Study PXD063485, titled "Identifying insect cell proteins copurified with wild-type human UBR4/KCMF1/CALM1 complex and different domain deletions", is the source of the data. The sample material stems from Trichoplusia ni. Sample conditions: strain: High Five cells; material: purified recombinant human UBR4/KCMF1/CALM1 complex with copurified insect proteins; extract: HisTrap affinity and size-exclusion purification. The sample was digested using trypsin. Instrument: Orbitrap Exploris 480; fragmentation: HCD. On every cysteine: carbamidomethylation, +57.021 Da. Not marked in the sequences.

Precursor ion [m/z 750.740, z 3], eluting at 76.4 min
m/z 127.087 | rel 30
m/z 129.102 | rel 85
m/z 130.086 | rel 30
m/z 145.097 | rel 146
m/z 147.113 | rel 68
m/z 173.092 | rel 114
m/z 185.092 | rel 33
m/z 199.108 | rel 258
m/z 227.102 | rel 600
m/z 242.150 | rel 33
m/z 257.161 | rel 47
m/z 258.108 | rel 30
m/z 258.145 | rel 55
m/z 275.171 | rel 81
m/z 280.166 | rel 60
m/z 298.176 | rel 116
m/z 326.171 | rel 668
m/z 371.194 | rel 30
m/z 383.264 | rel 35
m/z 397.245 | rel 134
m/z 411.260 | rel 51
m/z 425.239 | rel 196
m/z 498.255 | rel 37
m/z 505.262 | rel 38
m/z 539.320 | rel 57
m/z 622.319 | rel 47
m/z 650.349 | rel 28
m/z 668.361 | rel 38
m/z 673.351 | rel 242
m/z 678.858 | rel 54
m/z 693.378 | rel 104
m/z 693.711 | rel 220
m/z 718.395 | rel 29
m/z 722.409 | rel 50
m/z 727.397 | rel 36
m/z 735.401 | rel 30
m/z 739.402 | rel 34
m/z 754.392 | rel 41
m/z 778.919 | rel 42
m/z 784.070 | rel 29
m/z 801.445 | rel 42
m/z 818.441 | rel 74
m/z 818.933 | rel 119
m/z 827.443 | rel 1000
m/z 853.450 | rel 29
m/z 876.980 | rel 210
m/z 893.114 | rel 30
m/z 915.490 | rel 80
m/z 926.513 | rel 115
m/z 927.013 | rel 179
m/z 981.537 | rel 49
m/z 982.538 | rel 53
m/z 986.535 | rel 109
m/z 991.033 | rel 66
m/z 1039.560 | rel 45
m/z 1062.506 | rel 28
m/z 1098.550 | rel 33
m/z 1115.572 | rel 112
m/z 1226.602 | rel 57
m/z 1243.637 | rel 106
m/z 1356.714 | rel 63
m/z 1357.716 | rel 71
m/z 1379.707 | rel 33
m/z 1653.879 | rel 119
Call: ATPEVVPSLLQEANKPATEQK
Confidence: 0.99
Modifications: none; Calculated mass: 2249.1903 Da; Bond coverage: 17 of 20; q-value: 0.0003; Observed mass: 2249.198 Da
Annotated peaks: 827.443 is y15(2+) | 326.171 is PEV internal | 227.102 is PE internal | 199.108 is TP internal | 673.351 is y6 | 693.711 is y19(3+) M+1 | 876.980 is y16(2+) | 425.239 is PEVV internal | 927.013 is y17(2+) M+1 | 145.097 is a2 | 397.245 is VPSL internal | 818.933 is y15-NH3(2+) | 1653.879 is y15 | 298.176 is PSL internal | 926.513 is y17(2+) | 173.092 is b2 | 1115.572 is y10 | 986.535 is y9 | 1243.637 is y11 | 693.378 is y19(3+) | 129.102 is y1-H2O | 275.171 is y2 | 915.490 is y8 | 818.441 is y15-H2O(2+) | 1357.716 is y12 M+1 | 147.113 is y1 | 991.033 is y18(2+) | 1356.714 is y12 | 280.166 is PSL-H2O internal | 539.320 is PSLLQ internal | 1226.602 is y11-NH3 | 258.145 is y2-NH3 | 678.858 is y12(2+) | 411.260 is PSLL internal | 622.319 is y11(2+) | 257.161 is y2-H2O | 1039.560 is y19(2+) | 778.919 is y14(2+) | 801.445 is y7 | 668.361 is PSLLQE internal | 505.262 is y4 | 498.255 is b5 | 1098.550 is y10-NH3 | 242.150 is a3 | 185.092 is PS internal | 130.086 is y1-NH3 | 735.401 is y13(2+) | 371.194 is LQE internal | 258.108 is QE internal